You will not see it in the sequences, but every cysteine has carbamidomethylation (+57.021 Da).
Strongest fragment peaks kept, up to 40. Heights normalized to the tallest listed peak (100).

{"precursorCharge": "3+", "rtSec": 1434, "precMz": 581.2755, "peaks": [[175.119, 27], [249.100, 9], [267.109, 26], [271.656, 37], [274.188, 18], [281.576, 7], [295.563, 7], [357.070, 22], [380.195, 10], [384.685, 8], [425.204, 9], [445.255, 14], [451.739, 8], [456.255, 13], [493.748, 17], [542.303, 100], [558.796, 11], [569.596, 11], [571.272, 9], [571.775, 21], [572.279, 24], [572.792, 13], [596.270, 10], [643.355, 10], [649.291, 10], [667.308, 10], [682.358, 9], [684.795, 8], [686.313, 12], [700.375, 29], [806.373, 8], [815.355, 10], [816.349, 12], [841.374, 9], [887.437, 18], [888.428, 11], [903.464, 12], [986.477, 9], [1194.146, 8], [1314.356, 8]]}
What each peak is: y1+ 175.119, y4+ 445.255, y5+ 542.303, y5++ 271.656, y6+ 643.355, y7+ 700.375, b2+ 267.109, b3+ 380.195, b5+ 596.270, b6+ 667.308, b8+ 841.374, b13++ 649.291, y7-H2O+ 682.358, b2-H2O+ 249.100
Shortlist:
* EHLESASSNSGTPAAQR [high]
Modified residues: none
Elemental formula: C69H112N24O29
Monoisotopic mass: 1740.8027 Da
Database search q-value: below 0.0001
Observed mass: 1740.805 Da
Residues whose order the peaks leave open: E1-H2, E4-S5, N9-S10, A14-Q16

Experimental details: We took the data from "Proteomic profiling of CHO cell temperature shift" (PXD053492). The biological material was derived from Cricetulus griseus. Proteins were cut into peptides with trypsin. The instrument in this experiment was Orbitrap Eclipse; ions were fragmented by HCD.